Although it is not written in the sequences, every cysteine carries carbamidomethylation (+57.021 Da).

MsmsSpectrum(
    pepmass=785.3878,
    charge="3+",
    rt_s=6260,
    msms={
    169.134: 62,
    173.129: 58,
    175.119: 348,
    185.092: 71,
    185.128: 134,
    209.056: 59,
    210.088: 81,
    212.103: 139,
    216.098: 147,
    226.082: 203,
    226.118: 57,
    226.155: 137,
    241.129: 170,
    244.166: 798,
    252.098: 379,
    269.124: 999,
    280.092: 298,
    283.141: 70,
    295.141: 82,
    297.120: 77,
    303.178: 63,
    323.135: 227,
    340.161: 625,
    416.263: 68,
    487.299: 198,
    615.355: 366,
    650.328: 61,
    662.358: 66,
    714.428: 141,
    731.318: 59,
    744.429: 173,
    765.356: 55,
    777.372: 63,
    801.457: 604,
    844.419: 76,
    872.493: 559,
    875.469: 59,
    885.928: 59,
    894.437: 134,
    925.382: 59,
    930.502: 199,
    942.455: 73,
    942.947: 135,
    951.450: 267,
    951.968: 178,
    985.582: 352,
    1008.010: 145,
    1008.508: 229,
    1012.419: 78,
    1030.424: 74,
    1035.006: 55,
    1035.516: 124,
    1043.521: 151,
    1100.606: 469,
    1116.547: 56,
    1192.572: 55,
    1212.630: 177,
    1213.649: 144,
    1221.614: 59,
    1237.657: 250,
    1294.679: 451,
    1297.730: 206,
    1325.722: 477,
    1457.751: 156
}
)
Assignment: (+26)-NQALNTDNYGHDLASVQALQR, moderate, 70%
Neutral mass: 2353.142 Da
Fragment annotation: y1 = 175.119; y2 = 303.178; y3 = 416.263; y4 = 487.299; y5 = 615.355; y6 = 714.428; y7 = 801.457; y8 = 872.493; y9 = 985.582; y10 = 1100.606; y11 = 1237.657; y12 = 1294.679; y13 = 1457.751; y16^2 = 894.437; y17^2 = 951.450; y18^2 = 1008.010; y19^2 = 1043.521; b2 = 269.124; b3 = 340.161; y16-NH3^2 = 885.928; y17-H2O^2 = 942.455; y17-NH3^2 = 942.947; y19-NH3^2 = 1035.006; b2-NH3 = 252.098; b3-NH3 = 323.135; b6-H2O = 650.328; b7-H2O = 765.356; a2 = 241.129; int. AL = 185.128; int. NT = 216.098; y18^2+i = 1008.508; y19-NH3^2+i = 1035.516

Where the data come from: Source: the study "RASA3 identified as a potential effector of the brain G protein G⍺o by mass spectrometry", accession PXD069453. Source organism: Mus musculus. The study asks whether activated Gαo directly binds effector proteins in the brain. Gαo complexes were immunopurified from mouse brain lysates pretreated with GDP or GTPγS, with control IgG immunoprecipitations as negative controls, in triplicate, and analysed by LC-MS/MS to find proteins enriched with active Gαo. Experimental condition: material: whole brain lysate immunoprecipitate; treatment: control IgG IP; extract: gel plug in-gel tryptic digest. Proteins were proteolysed with trypsin. Measured on Q Exactive Plus.